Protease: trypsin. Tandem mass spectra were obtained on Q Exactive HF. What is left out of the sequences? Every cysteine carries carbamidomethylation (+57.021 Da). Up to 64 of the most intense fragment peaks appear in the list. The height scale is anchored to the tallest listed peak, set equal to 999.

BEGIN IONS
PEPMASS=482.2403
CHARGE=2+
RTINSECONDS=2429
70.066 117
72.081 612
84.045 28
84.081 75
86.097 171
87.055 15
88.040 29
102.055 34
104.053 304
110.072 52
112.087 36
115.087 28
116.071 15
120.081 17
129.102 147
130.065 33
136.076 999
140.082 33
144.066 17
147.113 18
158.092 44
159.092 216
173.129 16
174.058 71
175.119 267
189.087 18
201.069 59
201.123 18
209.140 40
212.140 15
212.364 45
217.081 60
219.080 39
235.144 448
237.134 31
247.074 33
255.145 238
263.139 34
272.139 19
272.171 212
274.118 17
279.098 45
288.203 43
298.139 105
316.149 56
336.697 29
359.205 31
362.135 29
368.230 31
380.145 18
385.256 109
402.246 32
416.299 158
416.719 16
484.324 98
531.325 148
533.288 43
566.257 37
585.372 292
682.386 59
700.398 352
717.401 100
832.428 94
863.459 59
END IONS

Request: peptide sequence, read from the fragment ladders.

A precursor at m/z 482.2403 with charge 2+ means a neutral mass of 962.466 Da.

y series (read from the C-terminus; start 19.018, water plus a proton):
y1 175.119: +156.101 = R
y2 288.203: +113.084 = L/I
y3 416.299: +128.096 = K
y4 531.325: +115.026 = D
y5 717.401: +186.076 = W
y6 832.428: +115.027 = D
From the final y ion to the whole peptide (MH+): 131.05 = M

The peptide in the match is MDWDKLR, at 962.464 Da by calculation. Note that the steps do not separate L from I.

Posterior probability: 99%
Peak identities: 175.12 (y1 +R); 288.20 (y2 +L); 416.30 (y3 +K); 531.33 (y4 +D); 717.40 (y5 +W); 359.21 (y5²⁺); 832.43 (y6 +D); 416.72 (y6²⁺); 247.07 (b2 +MD); 158.09 (y1-NH3); 219.08 (a2); 84.08 (Imm-K-NH3); 86.10 (Imm-L/I); 88.04 (Imm-D); 104.05 (Imm-M); 112.09 (Imm-R-NH3); 159.09 (Imm-W)
Apparently also in the isolation window: VYDTVIPR [z=2] - 263.14 (b2); 272.17 (y2); 385.26 (y3); 484.32 (y4); 585.37 (y5); 700.40 (y6); 863.46 (y7)